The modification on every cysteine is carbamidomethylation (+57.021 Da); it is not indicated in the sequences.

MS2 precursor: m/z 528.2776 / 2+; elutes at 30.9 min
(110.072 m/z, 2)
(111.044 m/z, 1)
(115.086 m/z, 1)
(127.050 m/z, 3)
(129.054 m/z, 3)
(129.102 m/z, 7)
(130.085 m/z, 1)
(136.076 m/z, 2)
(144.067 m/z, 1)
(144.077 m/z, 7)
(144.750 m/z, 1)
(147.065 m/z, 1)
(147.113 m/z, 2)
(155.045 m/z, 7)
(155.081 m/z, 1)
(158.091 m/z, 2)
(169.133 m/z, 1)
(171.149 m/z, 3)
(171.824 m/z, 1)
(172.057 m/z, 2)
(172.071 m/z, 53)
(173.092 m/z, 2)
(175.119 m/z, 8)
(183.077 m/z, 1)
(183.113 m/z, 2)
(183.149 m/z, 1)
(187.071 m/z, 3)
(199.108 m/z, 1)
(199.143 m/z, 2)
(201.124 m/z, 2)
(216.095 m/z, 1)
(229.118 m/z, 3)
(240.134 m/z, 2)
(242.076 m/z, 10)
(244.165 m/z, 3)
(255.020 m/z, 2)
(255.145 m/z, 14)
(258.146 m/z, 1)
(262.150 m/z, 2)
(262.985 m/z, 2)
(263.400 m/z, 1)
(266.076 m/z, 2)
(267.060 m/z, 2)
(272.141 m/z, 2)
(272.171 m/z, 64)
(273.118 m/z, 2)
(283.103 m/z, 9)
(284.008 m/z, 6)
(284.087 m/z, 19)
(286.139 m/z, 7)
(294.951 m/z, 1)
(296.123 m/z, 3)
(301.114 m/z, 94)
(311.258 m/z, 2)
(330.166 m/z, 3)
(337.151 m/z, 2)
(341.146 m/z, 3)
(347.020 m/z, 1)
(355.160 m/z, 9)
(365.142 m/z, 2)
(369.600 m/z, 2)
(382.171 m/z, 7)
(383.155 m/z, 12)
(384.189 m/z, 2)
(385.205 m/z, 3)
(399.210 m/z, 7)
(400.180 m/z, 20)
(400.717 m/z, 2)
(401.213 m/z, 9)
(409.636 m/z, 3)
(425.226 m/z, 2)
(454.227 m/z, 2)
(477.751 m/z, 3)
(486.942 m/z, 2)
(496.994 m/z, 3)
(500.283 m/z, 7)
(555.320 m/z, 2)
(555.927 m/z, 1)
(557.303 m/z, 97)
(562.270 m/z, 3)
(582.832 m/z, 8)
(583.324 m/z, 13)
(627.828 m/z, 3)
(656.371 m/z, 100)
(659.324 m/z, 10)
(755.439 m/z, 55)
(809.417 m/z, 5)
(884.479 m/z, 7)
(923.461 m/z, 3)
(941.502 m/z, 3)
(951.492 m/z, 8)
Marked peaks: 175.119 [y1 +R]; 272.171 [y2 +P]; 401.213 [y3 +E]; 500.283 [y4 +V]; 557.303 [y5 +G]; 656.371 [y6 +V]; 755.439 [y7 +V]; 884.479 [y8 +E]; 941.502 [y9 +G]; 172.071 [b2 +NG]; 301.114 [b3 +E]; 400.180 [b4 +V]; 158.091 [y1-NH3]; 255.145 [y2-NH3]; 384.189 [y3-NH3]; 155.045 [b2-NH3]; 283.103 [b3-H2O]; 284.087 [b3-NH3]; 382.171 [b4-H2O]; 383.155 [b4-NH3]; 144.077 [a2]; 273.118 [a3]; 171.149 [internal VV-CO]; 187.071 [internal GE]; 199.143 [internal VV]; 201.124 [internal EV-CO]; 229.118 [internal EV]; 286.139 [internal GEV]; 385.205 [internal GEVV]
Leading candidate: NGEVVGVEPR
Conf.: almost certain, 99%
Calculated monoisotopic mass: 1054.5407 Da | Matched intensity: 77% | Bond coverage: 9 of 9 | Protein: F-box/WD repeat-containing protein 7 (FBXW7, Q969H0) | Residues: 56-65 | Taxon: Homo sapiens | Measured neutral mass: 1054.541 Da | Residues the ladder does not order: none

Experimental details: The sample is from Homo sapiens. Digestion enzyme: trypsin. Fragmented using HCD.